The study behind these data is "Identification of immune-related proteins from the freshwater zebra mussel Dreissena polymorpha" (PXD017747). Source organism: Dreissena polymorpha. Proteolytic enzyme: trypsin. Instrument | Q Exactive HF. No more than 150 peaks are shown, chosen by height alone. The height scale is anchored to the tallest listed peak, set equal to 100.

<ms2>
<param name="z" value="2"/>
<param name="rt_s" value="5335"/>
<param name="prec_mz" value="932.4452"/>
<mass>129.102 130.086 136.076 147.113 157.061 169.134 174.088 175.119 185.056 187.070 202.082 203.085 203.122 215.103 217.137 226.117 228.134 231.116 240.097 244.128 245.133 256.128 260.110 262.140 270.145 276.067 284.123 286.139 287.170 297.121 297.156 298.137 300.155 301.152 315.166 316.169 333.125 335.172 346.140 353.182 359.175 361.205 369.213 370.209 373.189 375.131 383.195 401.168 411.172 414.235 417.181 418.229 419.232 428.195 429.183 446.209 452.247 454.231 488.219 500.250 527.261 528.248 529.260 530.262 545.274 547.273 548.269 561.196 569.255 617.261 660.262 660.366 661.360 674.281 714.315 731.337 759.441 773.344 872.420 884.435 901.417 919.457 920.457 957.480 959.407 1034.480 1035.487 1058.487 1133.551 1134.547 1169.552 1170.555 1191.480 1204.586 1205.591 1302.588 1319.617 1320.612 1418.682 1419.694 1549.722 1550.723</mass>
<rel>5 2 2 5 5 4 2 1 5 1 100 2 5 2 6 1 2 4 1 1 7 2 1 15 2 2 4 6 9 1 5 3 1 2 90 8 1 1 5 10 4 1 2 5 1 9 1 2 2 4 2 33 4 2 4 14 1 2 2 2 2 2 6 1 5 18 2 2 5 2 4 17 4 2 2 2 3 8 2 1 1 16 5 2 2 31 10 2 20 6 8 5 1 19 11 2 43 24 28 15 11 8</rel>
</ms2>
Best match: SNLMVDAVDC[+57.0215]VLEGVDK
Estimated probability: 99%
Other possibilities: none in contention
Precursor mass error: +0.2 ppm
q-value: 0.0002
Protein match: NTR domain-containing protein (DPMN_128611, A0A9D4JWL6)
Residues: 483-499
Organism: Dreissena polymorpha
Neutral mass: 1862.876 Da
Explained peaks: y(1)-H2O at 129.10; y(1)-NH3 at 130.09; y(1) at 147.11; a(2) at 174.09; b(2)-NH3 at 185.06; int. DA at 187.07; b(2) at 202.08; b(2) 13C at 203.09; int. MV-CO at 203.12; int. VD at 215.10; int. LM-CO at 217.14; int. NL at 228.13; int. MV at 231.12; y(2)-H2O at 244.13; int. LM at 245.13; y(2) at 262.14; int. DC[+57.0215] at 276.07; int. VDA at 286.14; a(3) at 287.17; b(3)-H2O at 297.16; b(3)-NH3 at 298.14; int. LEG at 300.16; b(3) at 315.17; b(3) 13C at 316.17; int. NLM at 359.18; y(3) at 361.21; int. C[+57.0215]VL at 373.19; int. VDC[+57.0215] at 375.13; int. DAVD at 401.17; int. MVDA at 417.18; y(4) at 418.23; y(4) 13C at 419.23; b(4)-H2O at 428.20; b(4)-NH3 at 429.18; b(4) at 446.21; int. DC[+57.0215]VL at 488.22; b(5)-H2O at 527.26; b(5)-NH3 at 528.25; y(5)-H2O at 529.26; y(5)-H2O 13C at 530.26; b(5) at 545.27; y(5) at 547.27; b(7)-NH3 at 714.32; b(7) at 731.34; y(8) at 919.46; y(8) 13C at 920.46; y(9) at 1034.48; y(9) 13C at 1035.49; y(10) at 1133.55; y(10) 13C at 1134.55; y(11) at 1204.59; y(11) 13C at 1205.59; y(12)-NH3 at 1302.59; y(12) at 1319.62; y(12) 13C at 1320.61; y(13) at 1418.68; y(13) 13C at 1419.69; y(14) at 1549.72; y(14) 13C at 1550.72